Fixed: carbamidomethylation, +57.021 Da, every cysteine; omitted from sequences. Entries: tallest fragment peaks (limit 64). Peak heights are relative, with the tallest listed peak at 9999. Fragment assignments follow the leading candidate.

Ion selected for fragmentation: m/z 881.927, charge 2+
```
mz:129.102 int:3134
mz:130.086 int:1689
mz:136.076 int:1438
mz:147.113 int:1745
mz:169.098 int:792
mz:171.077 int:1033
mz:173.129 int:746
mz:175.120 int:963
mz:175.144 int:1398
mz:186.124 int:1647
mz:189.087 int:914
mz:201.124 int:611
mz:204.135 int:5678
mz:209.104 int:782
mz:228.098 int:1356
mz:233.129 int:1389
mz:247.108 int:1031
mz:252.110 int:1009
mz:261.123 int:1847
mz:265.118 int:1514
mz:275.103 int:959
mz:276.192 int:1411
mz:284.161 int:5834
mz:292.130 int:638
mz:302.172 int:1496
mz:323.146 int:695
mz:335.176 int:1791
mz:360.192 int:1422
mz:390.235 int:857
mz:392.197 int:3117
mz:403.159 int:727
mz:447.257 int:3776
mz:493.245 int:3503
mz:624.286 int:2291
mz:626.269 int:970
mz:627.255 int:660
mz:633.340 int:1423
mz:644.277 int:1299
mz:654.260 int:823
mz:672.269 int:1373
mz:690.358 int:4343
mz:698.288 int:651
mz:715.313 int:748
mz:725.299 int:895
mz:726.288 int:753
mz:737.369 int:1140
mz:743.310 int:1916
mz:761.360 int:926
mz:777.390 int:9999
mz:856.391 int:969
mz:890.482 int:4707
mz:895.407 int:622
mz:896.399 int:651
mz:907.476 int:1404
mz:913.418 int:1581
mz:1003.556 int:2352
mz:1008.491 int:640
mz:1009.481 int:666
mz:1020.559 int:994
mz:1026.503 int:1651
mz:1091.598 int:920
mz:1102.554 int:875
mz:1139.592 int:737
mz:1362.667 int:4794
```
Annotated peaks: 147.113 = y1 +K, 204.135 = y2 +G, 335.176 = y3 +M, 392.197 = y4 +G, 493.245 = y5 +T, 624.286 = y6 +M, 737.369 = y7 +I, 907.476 = y9 +GI, 1020.559 = y10 +L, 1091.598 = y11 +A, 672.269 = b5, 743.310 = b6 +A, 856.391 = b7 +L, 913.418 = b8 +G, 1026.503 = b9 +I, 1139.592 = b10 +I, 129.102 = y1-H2O, 130.086 = y1-NH3, 186.124 = y2-H2O, 275.103 = b2-H2O, 403.159 = b3-H2O, 654.260 = b5-H2O, 725.299 = b6-H2O, 726.288 = b6-NH3, 895.407 = b8-H2O, 896.399 = b8-NH3, 1008.491 = b9-H2O, 1009.481 = b9-NH3, 265.118 = a2, 644.277 = a5, 715.313 = a6, 323.146 = NHA internal, 136.076 = imm Y
Top hit: EYQNHALGIIMTGMGK (prob. 0.90)
Modifications: none
Monoisotopic mass: 1761.8542 Da
Cleavages seen: 11 of 15
Protein: Protein-glutamate methylesterase/protein-glutamine glutaminase (cheB, P62646)
Residues: 297-312
Observed mass: 1761.839 Da
Order taken from the database: E1-H5

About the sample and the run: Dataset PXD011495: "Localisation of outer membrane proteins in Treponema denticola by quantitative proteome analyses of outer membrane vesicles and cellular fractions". The sample under study is from Treponema denticola ATCC 35405. Experimental condition: strain: ATCC 35405. Peptides were generated by digestion with trypsin. How were the spectra acquired? On Q Exactive, using HCD.